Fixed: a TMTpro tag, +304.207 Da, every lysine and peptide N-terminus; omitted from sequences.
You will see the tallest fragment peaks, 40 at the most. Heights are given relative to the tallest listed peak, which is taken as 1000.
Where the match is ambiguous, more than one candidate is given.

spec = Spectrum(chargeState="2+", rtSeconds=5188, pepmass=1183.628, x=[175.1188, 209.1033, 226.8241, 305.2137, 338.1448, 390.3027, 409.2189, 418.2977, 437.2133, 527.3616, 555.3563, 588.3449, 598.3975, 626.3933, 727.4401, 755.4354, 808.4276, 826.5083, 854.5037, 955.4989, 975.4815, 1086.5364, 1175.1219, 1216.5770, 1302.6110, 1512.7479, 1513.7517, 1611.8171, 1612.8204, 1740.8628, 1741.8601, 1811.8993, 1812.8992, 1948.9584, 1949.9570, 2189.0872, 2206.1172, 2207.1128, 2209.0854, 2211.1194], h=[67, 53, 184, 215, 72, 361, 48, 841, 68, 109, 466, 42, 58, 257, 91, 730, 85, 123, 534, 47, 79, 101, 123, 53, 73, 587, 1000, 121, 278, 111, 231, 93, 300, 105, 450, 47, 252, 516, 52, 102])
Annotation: 1513.7517 -> y13 M+1, 418.2977 -> b1, 755.4354 -> b4, 1512.7479 -> y13, 854.5037 -> b5, 555.3563 -> b2, 390.3027 -> a1, 626.3933 -> b3, 1741.8601 -> y15 M+1, 305.2137 -> whole tag, 826.5083 -> a5, 1175.1219 -> precursor-NH3²⁺, 1611.8171 -> y14, 1740.8628 -> y15, 527.3616 -> a2, 1948.9584 -> y17, 1086.5364 -> y9, 1811.8993 -> y16, 727.4401 -> a4, 808.4276 -> y7, 1302.6110 -> y11, 338.1448 -> HAE internal, 437.2133 -> HAEV internal, 175.1188 -> y1, 598.3975 -> a3, 209.1033 -> HA internal, 955.4989 -> y8, 588.3449 -> y5
Putative peptide: IHAEVPLSEMFGYATQLR
Probability correct: 99%
Next best: none found
Modified residues: only the fixed ones | Chemical formula: C101[13C]7H169N25[15N]2O30S | Monoisotopic mass: 2365.2425 Da | Matched intensity: 74% | Backbone bonds with an ion: 11 of 17 | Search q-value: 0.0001 | Neutral mass: 2365.241 Da | Order not fixed by the main ion series: P6-L7, S8-E9, G12-Y13, A14-L17

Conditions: The peptides result from digestion with trypsin. MS/MS acquired on Orbitrap Fusion Lumos.